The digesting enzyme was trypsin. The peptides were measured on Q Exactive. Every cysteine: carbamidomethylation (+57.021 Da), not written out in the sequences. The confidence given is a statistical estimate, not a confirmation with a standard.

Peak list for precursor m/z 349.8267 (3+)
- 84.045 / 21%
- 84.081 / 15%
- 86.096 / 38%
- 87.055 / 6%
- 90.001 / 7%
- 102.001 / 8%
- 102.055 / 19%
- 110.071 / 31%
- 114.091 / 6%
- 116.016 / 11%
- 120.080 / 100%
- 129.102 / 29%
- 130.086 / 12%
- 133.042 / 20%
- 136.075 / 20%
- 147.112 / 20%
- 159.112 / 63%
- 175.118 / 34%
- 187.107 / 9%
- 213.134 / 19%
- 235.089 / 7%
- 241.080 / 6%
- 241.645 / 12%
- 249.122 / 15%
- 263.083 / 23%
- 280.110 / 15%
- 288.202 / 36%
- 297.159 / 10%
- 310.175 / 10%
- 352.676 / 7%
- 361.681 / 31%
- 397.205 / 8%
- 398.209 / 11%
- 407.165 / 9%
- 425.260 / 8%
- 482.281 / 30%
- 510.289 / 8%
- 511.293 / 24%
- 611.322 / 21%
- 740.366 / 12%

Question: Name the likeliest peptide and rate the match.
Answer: CFEEGHIR - 99%

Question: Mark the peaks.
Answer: 84.045 -> immonium E-H2O, 86.096 -> immonium L/I, 102.055 -> immonium E, 110.071 -> immonium H, 120.080 -> immonium F, 133.042 -> a1, 175.118 -> y1, 213.134 -> y3 2+, 241.645 -> y4 2+, 280.110 -> a2, 288.202 -> y2, 297.159 -> y5-H2O 2+, 361.681 -> y6-H2O 2+, 425.260 -> y3, 482.281 -> y4, 611.322 -> y5, 740.366 -> y6

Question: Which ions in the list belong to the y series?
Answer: y1, y2, y3, y4, y5 and y6.

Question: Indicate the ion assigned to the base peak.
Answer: The signal at m/z 120.080 corresponds to immonium F, namely the immonium ion of phenylalanine.